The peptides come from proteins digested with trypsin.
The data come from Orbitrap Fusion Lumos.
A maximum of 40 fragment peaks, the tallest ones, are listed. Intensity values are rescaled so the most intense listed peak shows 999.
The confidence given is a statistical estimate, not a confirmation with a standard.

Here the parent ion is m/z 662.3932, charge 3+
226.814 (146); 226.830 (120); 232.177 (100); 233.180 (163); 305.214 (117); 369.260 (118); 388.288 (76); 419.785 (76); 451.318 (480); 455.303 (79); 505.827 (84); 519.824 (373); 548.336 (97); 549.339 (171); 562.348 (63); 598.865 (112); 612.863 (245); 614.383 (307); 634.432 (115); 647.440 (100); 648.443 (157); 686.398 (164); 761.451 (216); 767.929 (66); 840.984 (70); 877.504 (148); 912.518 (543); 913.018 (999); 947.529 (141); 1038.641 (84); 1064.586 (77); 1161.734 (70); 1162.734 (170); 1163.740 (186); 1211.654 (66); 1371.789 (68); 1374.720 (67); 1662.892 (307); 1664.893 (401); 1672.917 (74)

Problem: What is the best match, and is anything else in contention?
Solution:
1. (tmtpro)-K(tmtpro)TAEWFYK(tmtpro) (secure)

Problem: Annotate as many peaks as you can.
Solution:
305.21  cleaved tag
369.26  b(1)++
419.79  b(2)++
451.32  y(1)+
455.30  b(3)++
519.82  b(4)++
612.86  b(5)++
614.38  y(2)+
686.40  b(6)++
761.45  y(3)+
767.93  b(7)++
947.53  y(4)+
1038.64  b(4)+
1371.79  b(6)+

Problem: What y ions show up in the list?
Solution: y1, y2, y3 and y4.

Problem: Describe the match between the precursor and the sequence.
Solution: Against the calculated m/z of 662.3941, the error is -1.3 ppm.

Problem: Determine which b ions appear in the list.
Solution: b1, b2, b3, b4, b5, b6 and b7.

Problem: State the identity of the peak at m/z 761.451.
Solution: The identity of the m/z 761.451 peak is y(3)+: the last 3 residues (FYK), charge 1+.